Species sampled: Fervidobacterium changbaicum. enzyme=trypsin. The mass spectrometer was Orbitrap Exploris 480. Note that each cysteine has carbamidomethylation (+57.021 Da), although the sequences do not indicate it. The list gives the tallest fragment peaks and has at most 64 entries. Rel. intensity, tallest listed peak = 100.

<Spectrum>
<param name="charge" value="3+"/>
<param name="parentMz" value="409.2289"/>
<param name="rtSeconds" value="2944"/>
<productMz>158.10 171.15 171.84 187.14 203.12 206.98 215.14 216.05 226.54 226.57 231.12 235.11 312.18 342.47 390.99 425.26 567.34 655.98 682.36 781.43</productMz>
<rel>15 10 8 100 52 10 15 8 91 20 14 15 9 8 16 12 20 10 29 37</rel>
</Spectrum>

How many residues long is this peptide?
Its length is 11 residues.

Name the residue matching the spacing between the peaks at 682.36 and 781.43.
Difference 99.07, in line with valine (V) (residue mass 99.07).

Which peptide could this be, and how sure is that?
TIMVVDAAIHR (confidence 0.99)

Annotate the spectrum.
312.18: y2, 425.26: y3, 567.34: y5, 682.36: y6, 781.43: y7, 215.14: b2, 187.14: a2, 203.12: internal-MV-CO, 231.12: internal-MV

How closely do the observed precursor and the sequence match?
The deviation from the calculated m/z of 409.2289 is 0.0 ppm.